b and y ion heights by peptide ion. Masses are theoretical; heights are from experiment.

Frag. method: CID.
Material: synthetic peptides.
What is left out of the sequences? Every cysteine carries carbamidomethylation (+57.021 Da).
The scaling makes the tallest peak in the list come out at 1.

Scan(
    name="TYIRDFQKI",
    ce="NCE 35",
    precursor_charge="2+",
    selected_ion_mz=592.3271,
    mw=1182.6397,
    ions={260.197: (0.166, "y2+"), 265.118: (0.124, "b2+"), 268.166: (0.015, "y4++"), 325.169: (0.004, "b5++"), 378.202: (0.037, "b3+"), 388.255: (0.025, "y3+"), 398.703: (0.018, "b6++"), 403.730: (0.103, "y6++"), 460.272: (0.158, "y7++"), 462.732: (0.109, "b7++"), 526.780: (0.491, "b8++"), 534.303: (0.091, "b4+"), 541.803: (0.100, "y8++"), 649.330: (0.311, "b5+"), 650.351: (0.097, "y5+"), 796.399: (0.130, "b6+"), 806.452: (0.066, "y6+"), 919.536: (0.075, "y7+"), 924.457: (1.000, "b7+"), 1052.552: (0.075, "b8+")}
)

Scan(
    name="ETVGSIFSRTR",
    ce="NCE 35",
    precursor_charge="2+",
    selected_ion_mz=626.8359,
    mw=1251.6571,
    ions={175.119: (0.004, "y1+"), 231.098: (0.027, "b2+"), 276.167: (0.067, "y2+"), 330.166: (0.011, "b3+"), 333.688: (0.020, "y5++"), 387.187: (0.025, "b4+"), 390.230: (0.033, "y6++"), 432.268: (0.025, "y3+"), 433.746: (0.053, "y7++"), 462.257: (0.097, "y8++"), 474.219: (0.020, "b5+"), 489.256: (0.016, "b9++"), 511.791: (0.203, "y9++"), 519.300: (0.065, "y4+"), 562.315: (1.000, "y10++"), 666.368: (0.119, "y5+"), 734.372: (0.007, "b7+"), 779.452: (0.040, "y6+"), 821.404: (0.008, "b8+"), 866.484: (0.040, "y7+"), 923.506: (0.071, "y8+"), 977.505: (0.047, "b9+"), 1022.574: (0.013, "y9+"), 1078.553: (0.092, "b10+"), 1123.622: (0.002, "y10+")}
)

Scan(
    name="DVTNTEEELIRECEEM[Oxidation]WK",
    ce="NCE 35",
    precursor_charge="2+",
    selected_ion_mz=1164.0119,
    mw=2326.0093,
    ions={333.192: (0.029, "y2+"), 430.193: (0.008, "b4+"), 480.228: (0.106, "y3+"), 531.241: (0.032, "b5+"), 609.270: (0.106, "y4+"), 648.789: (0.005, "y9++"), 660.284: (0.033, "b6+"), 705.331: (0.030, "y10++"), 715.344: (0.007, "b12++"), 738.313: (0.062, "y5+"), 769.853: (0.023, "y11++"), 789.326: (0.048, "b7+"), 795.359: (0.012, "b13++"), 834.374: (0.205, "y12++"), 859.881: (0.024, "b14++"), 898.343: (0.147, "y6+"), 918.369: (0.084, "b8+"), 924.402: (0.041, "b15++"), 949.419: (0.113, "y14++"), 997.919: (0.065, "b16++"), 1027.386: (0.107, "y7+"), 1031.453: (0.134, "b9+"), 1056.964: (0.281, "y16++"), 1106.498: (1.000, "y17++"), 1144.537: (0.098, "b10+"), 1183.487: (0.211, "y8+"), 1296.571: (0.105, "y9+"), 1300.638: (0.234, "b11+"), 1409.655: (0.130, "y10+"), 1429.681: (0.216, "b12+"), 1538.698: (0.102, "y11+"), 1589.711: (0.101, "b13+"), 1667.740: (0.069, "y12+"), 1718.754: (0.235, "b14+"), 1796.783: (0.021, "y13+"), 1847.796: (0.247, "b15+"), 1897.831: (0.010, "y14+"), 1994.832: (0.106, "b16+")}
)

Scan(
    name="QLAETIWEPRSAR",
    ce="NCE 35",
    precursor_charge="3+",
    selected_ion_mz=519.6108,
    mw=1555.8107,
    ions={167.098: (0.003, "y3++"), 175.119: (0.010, "y1+"), 242.150: (0.068, "b2+"), 245.148: (0.012, "y4++"), 246.156: (0.004, "y2+"), 293.675: (0.449, "y5++"), 313.187: (0.032, "b3+"), 333.188: (0.006, "y3+"), 358.196: (0.407, "y6++"), 442.230: (0.028, "b4+"), 451.236: (1.000, "y7++"), 489.289: (0.010, "y4+"), 507.778: (0.675, "y8++"), 543.277: (0.012, "b5+"), 558.301: (0.829, "y9++"), 586.342: (0.026, "y5+"), 612.822: (0.013, "b10++"), 622.823: (0.321, "y10++"), 656.338: (0.017, "b11++"), 656.361: (0.017, "b6+"), 658.341: (0.834, "y11++"), 691.857: (0.007, "b12++"), 714.883: (0.032, "y12++"), 715.385: (0.022, "y6+"), 842.441: (0.002, "b7+"), 901.464: (0.001, "y7+"), 971.483: (0.005, "b8+")}
)

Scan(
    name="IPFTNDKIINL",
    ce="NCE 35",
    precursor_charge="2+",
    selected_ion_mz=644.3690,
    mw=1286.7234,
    ions={211.144: (0.045, "b2+"), 246.145: (0.121, "y2+"), 358.213: (0.038, "b3+"), 358.221: (0.038, "y6++"), 359.229: (0.050, "y3+"), 408.716: (0.006, "b7++"), 415.243: (0.005, "y7++"), 459.260: (0.025, "b4+"), 465.258: (0.051, "b8++"), 465.766: (0.051, "y8++"), 472.313: (0.012, "y4+"), 521.800: (0.097, "b9++"), 539.301: (0.041, "y9++"), 573.303: (0.023, "b5+"), 578.822: (0.197, "b10++"), 587.827: (1.000, "y10++"), 600.408: (0.056, "y5+"), 688.330: (0.065, "b6+"), 715.435: (0.031, "y6+"), 816.425: (0.070, "b7+"), 829.478: (0.076, "y7+"), 929.509: (0.186, "b8+"), 930.525: (0.222, "y8+"), 1042.593: (0.361, "b9+"), 1077.594: (0.157, "y9+"), 1156.636: (0.014, "b10+"), 1174.647: (0.038, "y10+")}
)

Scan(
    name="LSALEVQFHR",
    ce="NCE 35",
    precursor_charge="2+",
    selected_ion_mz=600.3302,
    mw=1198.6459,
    ions={175.119: (0.045, "y1+"), 201.123: (0.030, "b2+"), 272.160: (0.124, "b3+"), 312.178: (0.189, "y2+"), 343.690: (0.027, "y5++"), 385.245: (0.071, "b4+"), 408.212: (0.053, "y6++"), 459.246: (0.399, "y3+"), 464.754: (0.341, "y7++"), 500.272: (0.728, "y8++"), 513.274: (0.024, "b9++"), 514.287: (0.132, "b5+"), 543.788: (0.597, "y9++"), 587.305: (0.638, "y4+"), 613.356: (0.063, "b6+"), 686.373: (0.854, "y5+"), 741.414: (0.080, "b7+"), 815.416: (1.000, "y6+"), 888.483: (0.069, "b8+"), 928.500: (0.238, "y7+"), 999.537: (0.152, "y8+"), 1025.542: (0.196, "b9+"), 1086.569: (0.041, "y9+")}
)

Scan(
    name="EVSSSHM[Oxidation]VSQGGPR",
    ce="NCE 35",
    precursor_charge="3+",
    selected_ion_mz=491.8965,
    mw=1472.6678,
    ions={165.100: (0.001, "y3++"), 175.119: (0.022, "y1+"), 193.611: (0.007, "y4++"), 229.118: (0.064, "b2+"), 257.640: (0.149, "y5++"), 272.172: (0.040, "y2+"), 301.156: (0.285, "y6++"), 314.140: (0.005, "b6++"), 316.150: (0.001, "b3+"), 329.193: (0.169, "y3+"), 350.690: (0.014, "y7++"), 386.215: (1.000, "y4+"), 424.208: (0.017, "y8++"), 437.192: (0.028, "b8++"), 492.738: (0.004, "y9++"), 514.273: (0.868, "y5+"), 536.254: (0.606, "y10++"), 544.737: (0.021, "b10++"), 573.248: (0.024, "b11++"), 579.770: (0.475, "y11++"), 601.305: (0.486, "y6+"), 623.286: (0.606, "y12++"), 627.273: (0.006, "b6+"), 650.285: (0.009, "b13++"), 672.820: (0.008, "y13++"), 700.374: (0.031, "y7+"), 774.309: (0.008, "b7+"), 847.409: (0.007, "y8+"), 873.377: (0.003, "b8+")}
)

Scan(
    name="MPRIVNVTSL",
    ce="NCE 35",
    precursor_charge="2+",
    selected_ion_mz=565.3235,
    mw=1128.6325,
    ions={219.134: (0.671, "y2+"), 229.101: (0.004, "b2+"), 299.181: (0.001, "b5++"), 320.182: (0.292, "y3+"), 356.202: (0.010, "b6++"), 385.202: (0.044, "b3+"), 405.736: (0.104, "b7++"), 419.250: (0.048, "y4+"), 451.277: (0.017, "y8++"), 456.260: (0.502, "b8++"), 498.286: (0.104, "b4+"), 499.776: (0.880, "b9++"), 499.803: (0.880, "y9++"), 533.293: (0.220, "y5+"), 597.354: (0.290, "b5+"), 632.361: (0.021, "y6+"), 711.397: (0.168, "b6+"), 745.445: (0.035, "y7+"), 810.465: (0.804, "b7+"), 901.547: (0.015, "y8+"), 911.513: (1.000, "b8+"), 998.545: (0.104, "b9+"), 998.599: (0.104, "y9+")}
)

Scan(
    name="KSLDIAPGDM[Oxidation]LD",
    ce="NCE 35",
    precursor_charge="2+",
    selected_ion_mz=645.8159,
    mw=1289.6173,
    ions={216.134: (0.002, "b2+"), 247.129: (0.017, "y2+"), 329.218: (0.008, "b3+"), 363.213: (0.001, "b7++"), 394.164: (0.013, "y3+"), 444.245: (0.026, "b4+"), 449.237: (0.001, "b9++"), 509.191: (0.010, "y4+"), 522.755: (0.098, "b10++"), 557.329: (0.363, "b5+"), 566.213: (0.045, "y5+"), 579.297: (0.287, "b11++"), 628.366: (0.982, "b6+"), 663.265: (1.000, "y6+"), 725.419: (0.016, "b7+"), 734.303: (0.407, "y7+"), 782.441: (0.007, "b8+"), 847.387: (0.021, "y8+"), 897.468: (0.025, "b9+"), 962.414: (0.013, "y9+"), 1044.503: (0.074, "b10+"), 1075.498: (0.004, "y10+"), 1157.587: (0.002, "b11+"), 1162.530: (0.001, "y11+")}
)

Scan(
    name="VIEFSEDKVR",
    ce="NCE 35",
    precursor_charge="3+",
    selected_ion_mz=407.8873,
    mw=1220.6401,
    ions={175.119: (0.001, "y1+"), 201.645: (0.003, "y3++"), 213.160: (0.096, "b2+"), 259.158: (0.015, "y4++"), 274.187: (0.002, "y2+"), 323.680: (0.001, "y5++"), 342.202: (0.008, "b3+"), 367.196: (0.008, "y6++"), 402.282: (0.007, "y3+"), 440.730: (0.071, "y7++"), 474.737: (0.001, "b8++"), 489.271: (0.001, "b4+"), 505.251: (1.000, "y8++"), 517.309: (0.002, "y4+"), 561.793: (0.142, "y9++"), 576.303: (0.001, "b5+"), 646.352: (0.001, "y5+"), 705.345: (0.002, "b6+"), 733.384: (0.002, "y6+"), 820.372: (0.001, "b7+"), 948.467: (0.001, "b8+"), 1009.495: (0.001, "y8+")}
)

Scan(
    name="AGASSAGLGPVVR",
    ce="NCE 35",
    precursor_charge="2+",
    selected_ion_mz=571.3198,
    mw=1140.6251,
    ions={175.119: (0.026, "y1+"), 200.103: (0.019, "b3+"), 274.187: (0.029, "y2+"), 287.135: (0.034, "b4+"), 374.167: (0.050, "b5+"), 384.740: (0.005, "y8++"), 428.256: (0.047, "y9++"), 445.204: (0.154, "b6+"), 470.309: (0.202, "y4+"), 471.772: (0.127, "y10++"), 502.226: (0.030, "b7+"), 507.291: (0.053, "y11++"), 527.330: (1.000, "y5+"), 535.801: (0.057, "y12++"), 615.310: (0.280, "b8+"), 640.414: (0.193, "y6+"), 672.331: (0.067, "b9+"), 697.436: (0.880, "y7+"), 768.473: (0.379, "y8+"), 769.384: (0.105, "b10+"), 855.505: (0.219, "y9+"), 868.452: (0.029, "b11+"), 942.537: (0.047, "y10+"), 967.521: (0.074, "b12+"), 1013.574: (0.003, "y11+"), 1070.595: (0.001, "y12+")}
)

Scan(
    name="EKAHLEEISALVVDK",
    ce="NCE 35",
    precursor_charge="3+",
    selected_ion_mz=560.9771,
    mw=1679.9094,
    ions={165.095: (0.001, "b3++"), 181.108: (0.001, "y3++"), 233.624: (0.003, "b4++"), 258.145: (0.013, "b2+"), 262.140: (0.066, "y2+"), 287.184: (0.023, "y5++"), 290.166: (0.004, "b5++"), 322.703: (0.021, "y6++"), 329.182: (0.007, "b3+"), 354.687: (0.046, "b6++"), 361.208: (0.194, "y3+"), 366.219: (0.073, "y7++"), 419.209: (0.052, "b7++"), 422.761: (0.081, "y8++"), 460.277: (0.371, "y4+"), 475.751: (0.168, "b8++"), 487.282: (0.030, "y9++"), 519.267: (0.137, "b9++"), 551.803: (0.043, "y10++"), 573.361: (0.404, "y5+"), 579.325: (0.038, "b5+"), 608.345: (0.047, "y11++"), 611.327: (0.116, "b11++"), 644.398: (0.429, "y6+"), 660.862: (0.107, "b12++"), 676.875: (0.014, "y12++"), 708.367: (0.021, "b6+"), 710.396: (0.054, "b13++"), 712.393: (0.123, "y13++"), 731.430: (1.000, "y7+"), 767.909: (0.057, "b14++"), 776.441: (0.013, "y14++"), 837.410: (0.044, "b7+"), 844.514: (0.135, "y8+"), 950.494: (0.031, "b8+"), 973.556: (0.103, "y9+"), 1037.526: (0.005, "b9+"), 1102.599: (0.013, "y10+"), 1108.563: (0.008, "b10+"), 1215.683: (0.005, "y11+"), 1221.647: (0.004, "b11+"), 1320.716: (0.001, "b12+")}
)